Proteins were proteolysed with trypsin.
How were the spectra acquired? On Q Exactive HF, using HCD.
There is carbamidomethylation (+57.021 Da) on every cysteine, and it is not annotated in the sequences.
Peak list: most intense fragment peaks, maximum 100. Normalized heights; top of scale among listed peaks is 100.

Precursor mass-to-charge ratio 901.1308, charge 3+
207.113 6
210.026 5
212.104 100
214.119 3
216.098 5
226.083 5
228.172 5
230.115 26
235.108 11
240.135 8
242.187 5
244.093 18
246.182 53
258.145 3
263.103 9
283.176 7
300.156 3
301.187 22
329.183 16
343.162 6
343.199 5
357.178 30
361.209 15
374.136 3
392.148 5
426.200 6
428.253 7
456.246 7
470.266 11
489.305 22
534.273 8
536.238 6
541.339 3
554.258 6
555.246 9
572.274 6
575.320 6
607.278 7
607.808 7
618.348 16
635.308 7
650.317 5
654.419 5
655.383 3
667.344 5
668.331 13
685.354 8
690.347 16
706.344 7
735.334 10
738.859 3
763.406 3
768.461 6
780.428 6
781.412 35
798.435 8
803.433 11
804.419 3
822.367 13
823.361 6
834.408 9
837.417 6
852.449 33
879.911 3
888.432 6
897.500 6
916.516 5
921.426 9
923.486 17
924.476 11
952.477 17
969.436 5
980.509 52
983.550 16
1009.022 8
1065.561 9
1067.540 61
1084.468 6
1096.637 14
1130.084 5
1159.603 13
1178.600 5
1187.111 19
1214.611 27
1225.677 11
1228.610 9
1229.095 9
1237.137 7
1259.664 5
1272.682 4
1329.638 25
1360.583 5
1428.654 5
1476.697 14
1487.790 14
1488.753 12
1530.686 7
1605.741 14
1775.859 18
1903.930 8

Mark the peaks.
246.182,y2
361.209,y3
489.305,y4
618.348,y5
781.412,y6
852.449,y7
923.486,y8
980.509,y9
1067.540,y10
534.273,y10^2
1214.611,y11
607.808,y11^2
1329.638,y12
1476.697,y13
738.859,y13^2
1605.741,y14
1775.859,y16
888.432,y16^2
1903.930,y17
952.477,y17^2
1009.022,y18^2
1065.561,y19^2
1130.084,y20^2
1187.111,y21^2
230.115,b3
329.183,b4
572.274,b6
685.354,b7
798.435,b8
983.550,b10
1096.637,b11
1225.677,b12
1487.790,b14
1228.610,b23^2
228.172,y2-H2O
343.199,y3-H2O
763.406,y6-H2O
879.911,y16-NH3^2
1178.600,y21-NH3^2
212.104,b3-H2O
426.200,b5-NH3
554.258,b6-H2O
555.246,b6-NH3
667.344,b7-H2O
668.331,b7-NH3
780.428,b8-H2O
301.187,a4
207.113,internal FS-CO
214.119,internal VN
216.098,internal SGA
226.083,internal NE-H2O
235.108,internal FS
240.135,internal EK-H2O
242.187,internal IK
244.093,internal NE
258.145,internal EK
263.103,internal FD
300.156,internal GIE
343.162,internal VNE
357.178,internal NEL
374.136,internal EFD-H2O
392.148,internal EFD
428.253,internal KGIE
456.246,internal VNEL
470.266,internal NELI
536.238,internal YEKD

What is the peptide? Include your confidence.
1. GTAVNELIKGIEFDFSGAAYEKDVK 99%

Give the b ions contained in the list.
b3, b4, b6, b7, b8, b10, b11, b12, b14 and b23.